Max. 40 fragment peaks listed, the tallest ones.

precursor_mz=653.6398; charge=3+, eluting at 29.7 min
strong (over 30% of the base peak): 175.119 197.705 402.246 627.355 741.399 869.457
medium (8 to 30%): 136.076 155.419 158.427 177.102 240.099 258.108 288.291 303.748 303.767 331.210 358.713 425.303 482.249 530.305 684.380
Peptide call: QAASC[Carbamidomethyl]VSEGAEGAGGPQAGVR, probability 0.90
PTMs: carbamidomethylation on C5
Formula: C77H127N27O31S
Monoisotopic mass: 1957.8912 Da
Precursor error: +3.2 ppm
Matched intensity: 60%
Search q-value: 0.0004
Taxon: Equus caballus
Neutral mass: 1957.898 Da
Peaks accounted for: 175.119 [y1] | 331.210 [y3] | 402.246 [y4] | 530.305 [y5] | 627.355 [y6] | 684.380 [y7] | 741.399 [y8] | 869.457 [y10] | 240.099 [internal EGA-H2O] | 258.108 [internal EGA]

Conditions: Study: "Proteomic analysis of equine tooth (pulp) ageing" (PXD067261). The sample is from Equus caballus. The sample: material: dental pulp of cheek tooth; extract: guanidine hydrochloride extract. Proteolytic enzyme: trypsin. What were the spectra measured on? Q Exactive HF.